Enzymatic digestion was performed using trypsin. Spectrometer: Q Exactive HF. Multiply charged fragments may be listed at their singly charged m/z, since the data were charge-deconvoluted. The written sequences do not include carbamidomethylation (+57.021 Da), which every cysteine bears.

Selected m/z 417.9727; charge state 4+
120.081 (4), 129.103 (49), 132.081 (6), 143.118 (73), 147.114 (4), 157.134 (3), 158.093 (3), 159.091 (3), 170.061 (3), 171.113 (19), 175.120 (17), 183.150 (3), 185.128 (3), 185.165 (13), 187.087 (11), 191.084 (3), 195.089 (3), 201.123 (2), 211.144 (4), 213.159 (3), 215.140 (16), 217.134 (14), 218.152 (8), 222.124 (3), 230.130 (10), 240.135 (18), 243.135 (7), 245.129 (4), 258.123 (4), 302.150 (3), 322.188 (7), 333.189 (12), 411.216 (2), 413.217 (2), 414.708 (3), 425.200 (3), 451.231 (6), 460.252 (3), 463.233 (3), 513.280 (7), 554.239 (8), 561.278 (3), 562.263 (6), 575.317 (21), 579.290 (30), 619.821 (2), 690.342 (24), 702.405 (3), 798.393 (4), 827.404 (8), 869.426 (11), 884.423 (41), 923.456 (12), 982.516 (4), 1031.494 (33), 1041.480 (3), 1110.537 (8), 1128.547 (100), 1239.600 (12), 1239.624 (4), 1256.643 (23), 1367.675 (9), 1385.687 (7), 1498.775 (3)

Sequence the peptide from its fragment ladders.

Precursor neutral mass is 1667.862 Da (m/z 417.9727, charge state 4+).

Reading the y ions from the C-terminus, with water plus a proton (19.018) as the start:
y1 175.120: +156.102 = R
y3 333.189: +158.069 = perhaps A + S, or G + T (order unknown)
y5 575.317: +242.128 = perhaps E + L/I, or K + N (order unknown)
y6 690.342: +115.025 = D
y7 827.404: +137.062 = H
y8 884.423: +57.019 = G
y9 1031.494: +147.071 = F
y10 1128.547: +97.053 = P
y11 1256.643: +128.096 = K
y12 1385.687: +129.044 = E
y13 1498.775: +113.088 = L/I
End of the y ladder to MH+: 170.09 = perhaps A + V, or G + L/I (order unknown)

Sequence with mass gaps: {170.09}LEKPFGHD{242.128}{158.069}R. L is written for L/I.

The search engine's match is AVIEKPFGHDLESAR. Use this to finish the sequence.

AV accounts for the 170.09 gap (calc. 170.106).
LE accounts for the 242.128 gap (calc. 242.127).
SA accounts for the 158.069 gap (calc. 158.069).
Total: 1667.863 Da calculated, 1667.862 Da from the precursor.

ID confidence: secure
Interpreted peaks: [(1128.547, "y10"), (143.118, "a2"), (884.423, "y8"), (1031.494, "y9"), (690.342, "y6"), (1256.643, "y11"), (575.317, "y5"), (171.113, "b2"), (175.120, "y1"), (215.140, "internal IE-CO"), (217.134, "internal PF-CO"), (185.165, "internal VI-CO"), (333.189, "y3"), (1367.675, "y12-H2O"), (827.404, "y7"), (1110.537, "y10-H2O"), (554.239, "internal PFGHD"), (1385.687, "y12"), (243.135, "internal IE"), (120.081, "imm F"), (245.129, "internal PF"), (158.093, "y1-NH3"), (195.089, "internal GH"), (213.159, "internal VI"), (1498.775, "y13"), (302.150, "internal PFG"), (619.821, "y11-H2O 2+")]